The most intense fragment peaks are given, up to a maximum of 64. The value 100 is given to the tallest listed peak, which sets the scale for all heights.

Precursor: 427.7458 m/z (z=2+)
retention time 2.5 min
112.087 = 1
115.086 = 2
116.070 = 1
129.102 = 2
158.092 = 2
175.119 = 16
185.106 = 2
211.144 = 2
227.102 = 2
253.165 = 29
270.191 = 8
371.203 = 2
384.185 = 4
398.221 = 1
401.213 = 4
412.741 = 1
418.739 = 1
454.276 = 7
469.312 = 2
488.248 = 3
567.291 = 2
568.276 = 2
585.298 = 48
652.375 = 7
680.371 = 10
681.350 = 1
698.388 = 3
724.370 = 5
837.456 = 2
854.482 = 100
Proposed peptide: LRPSPER (98%)
Theoretical neutral mass: 853.4770 Da; Cleavages seen: 5 of 6; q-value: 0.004; Residues whose order the peaks leave open: P5-E6
Marked peaks:
y1+	175.119
y3+	401.213
y4+	488.248
y5+	585.298
y6++	371.203
b2+	270.191
b4+	454.276
b6+	680.371
y1-NH3+	158.092
y3-NH3+	384.185
y5-H2O+	567.291
y5-NH3+	568.276
y6-NH3+	724.370
b2-NH3+	253.165
a6+	652.375
prec-H2O++	418.739
prec+	854.482
internal PE	227.102
imm. R-NH3	112.087

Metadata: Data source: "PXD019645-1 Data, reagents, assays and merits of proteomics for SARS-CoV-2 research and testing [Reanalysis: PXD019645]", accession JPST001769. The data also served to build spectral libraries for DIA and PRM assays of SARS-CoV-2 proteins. The digesting enzyme was trypsin. Recorded on Orbitrap Fusion Lumos.